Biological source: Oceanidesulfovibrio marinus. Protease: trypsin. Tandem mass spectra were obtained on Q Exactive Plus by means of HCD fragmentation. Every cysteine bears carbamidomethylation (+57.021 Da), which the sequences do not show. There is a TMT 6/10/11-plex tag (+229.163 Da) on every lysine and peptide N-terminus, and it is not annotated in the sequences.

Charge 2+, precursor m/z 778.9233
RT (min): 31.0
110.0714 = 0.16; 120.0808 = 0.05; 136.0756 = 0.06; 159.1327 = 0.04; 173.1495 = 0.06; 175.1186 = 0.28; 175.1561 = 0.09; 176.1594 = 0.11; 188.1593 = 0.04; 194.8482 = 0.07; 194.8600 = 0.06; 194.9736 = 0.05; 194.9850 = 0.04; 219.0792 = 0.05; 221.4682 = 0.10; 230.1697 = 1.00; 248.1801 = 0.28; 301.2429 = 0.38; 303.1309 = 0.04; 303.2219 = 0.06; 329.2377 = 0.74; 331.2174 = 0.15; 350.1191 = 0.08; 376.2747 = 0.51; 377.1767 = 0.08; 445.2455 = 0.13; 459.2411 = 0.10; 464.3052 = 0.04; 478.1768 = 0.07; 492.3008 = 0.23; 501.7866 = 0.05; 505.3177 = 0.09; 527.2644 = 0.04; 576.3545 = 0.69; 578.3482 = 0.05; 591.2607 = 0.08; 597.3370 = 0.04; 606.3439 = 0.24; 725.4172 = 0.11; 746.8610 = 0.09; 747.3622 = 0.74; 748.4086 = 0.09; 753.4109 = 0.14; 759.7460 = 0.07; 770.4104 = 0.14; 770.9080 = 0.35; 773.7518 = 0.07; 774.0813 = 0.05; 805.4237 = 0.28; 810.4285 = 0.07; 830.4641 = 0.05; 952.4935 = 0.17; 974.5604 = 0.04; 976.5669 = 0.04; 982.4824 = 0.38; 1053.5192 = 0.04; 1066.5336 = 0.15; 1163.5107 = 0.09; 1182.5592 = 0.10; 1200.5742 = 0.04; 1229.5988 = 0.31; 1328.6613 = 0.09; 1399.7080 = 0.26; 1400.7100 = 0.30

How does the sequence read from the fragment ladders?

The precursor has m/z 778.9233 and charge 2+, which gives a neutral mass of 1555.832 Da.

From the C-terminus, the y series, with water plus one proton (19.018) as its origin:
y1 376.2747: +357.2569 = K(+229.16)
y2 505.3177: +129.0430 = E
y3 576.3545: +71.0368 = A
The gap from the last y ion to the whole peptide (MH+) is 980.48, which corresponds to an open gap

Take a proton (1.007) as the start and read the b series from the N-terminus:
b1 329.2377: +328.2304 = V with the terminal +229.16
b2 492.3008: +163.0631 = Y
b3 606.3439: +114.0431 = N
b4 753.4109: +147.0670 = F
b5 810.4285: +57.0176 = G

The complement of y 576.3545 lies 171.06 from b 810.4285: a gap consistent with G + N

Combined: VYNFG<gap 171.06>AEK. These steps give only the mass of each gap.

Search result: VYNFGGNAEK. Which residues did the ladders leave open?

Gap 171.06 -> GN (171.064)
Whole peptide: calculated 1555.840 Da, measured 1555.832.

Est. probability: 90%
Assigned peaks: 120.0808 -> imm. F, 136.0756 -> imm. Y, 230.1697 -> whole tag, 301.2429 -> a1, 329.2377 -> b1, 376.2747 -> y1, 464.3052 -> a2, 492.3008 -> b2, 505.3177 -> y2, 576.3545 -> y3, 578.3482 -> a3, 606.3439 -> b3, 725.4172 -> a4, 753.4109 -> b4, 770.4104 -> parent-NH3^2, 810.4285 -> b5